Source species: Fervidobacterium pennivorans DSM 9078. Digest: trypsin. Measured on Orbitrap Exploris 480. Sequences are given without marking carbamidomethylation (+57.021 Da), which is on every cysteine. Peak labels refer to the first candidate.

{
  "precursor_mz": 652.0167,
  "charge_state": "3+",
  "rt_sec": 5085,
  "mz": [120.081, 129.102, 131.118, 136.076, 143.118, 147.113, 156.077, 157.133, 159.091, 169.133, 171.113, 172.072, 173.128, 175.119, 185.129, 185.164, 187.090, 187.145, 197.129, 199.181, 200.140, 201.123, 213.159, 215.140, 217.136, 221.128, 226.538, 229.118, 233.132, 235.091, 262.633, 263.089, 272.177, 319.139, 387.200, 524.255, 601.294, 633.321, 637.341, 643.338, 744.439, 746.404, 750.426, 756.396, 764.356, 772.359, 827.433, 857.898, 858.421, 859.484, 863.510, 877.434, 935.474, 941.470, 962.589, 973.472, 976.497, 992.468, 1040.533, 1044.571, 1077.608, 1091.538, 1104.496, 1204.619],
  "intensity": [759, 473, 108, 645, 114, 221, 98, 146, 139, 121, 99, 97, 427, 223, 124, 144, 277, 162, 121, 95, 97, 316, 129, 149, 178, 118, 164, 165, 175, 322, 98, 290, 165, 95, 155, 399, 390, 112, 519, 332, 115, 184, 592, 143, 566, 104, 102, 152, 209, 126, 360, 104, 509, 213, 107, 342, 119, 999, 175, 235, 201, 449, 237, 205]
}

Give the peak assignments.
y3 387.200
y4 524.255
y4 2+ 262.633
y5 637.341
y6 750.426
y7 863.510
y8 962.589
y9 1077.608
b5 601.294
b6 764.356
b7 877.434
b8 992.468
b9 1091.538
b10 1204.619
imm Y 136.076

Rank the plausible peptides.
RLDTDYIDVLLLHRPD
Confidence: 0.99